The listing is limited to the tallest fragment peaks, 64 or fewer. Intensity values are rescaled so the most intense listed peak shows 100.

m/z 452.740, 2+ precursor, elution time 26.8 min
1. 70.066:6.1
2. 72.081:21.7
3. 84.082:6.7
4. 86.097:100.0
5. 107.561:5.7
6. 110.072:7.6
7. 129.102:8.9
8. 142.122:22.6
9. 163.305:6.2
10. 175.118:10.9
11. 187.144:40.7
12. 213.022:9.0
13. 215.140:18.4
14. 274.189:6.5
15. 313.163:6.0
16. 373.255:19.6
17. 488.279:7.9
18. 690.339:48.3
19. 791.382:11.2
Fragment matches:
175.118: y1+
274.189: y2+
373.255: y3+
488.279: y4+
690.339: y6+
791.382: y7+
215.140: b2+
187.144: a2+
72.081: V immonium
86.097: L/I immonium
Putative peptide: LTSDDVVR (prob. 0.99)
Modified residues: none
Intensity explained: 78%
Cleavages seen: 6 of 7
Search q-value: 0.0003
Measured neutral mass: 903.465 Da
Residues whose order the peaks leave open: S3-D4

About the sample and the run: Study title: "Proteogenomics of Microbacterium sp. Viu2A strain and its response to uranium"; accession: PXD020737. The origin of the sample is Microbacterium sp. Shotgun proteomics of the bacterium Microbacterium sp. Viu2A exposed to 10 µM uranyl nitrate versus an unexposed control. Cells were sampled 30 min, 4 h and 24 h after exposure, and proteins were identified against a database derived from the strain's complete genome. Sample details: strain: Viu2A. Peptides were generated by digestion with trypsin. Data acquired on Q Exactive HF.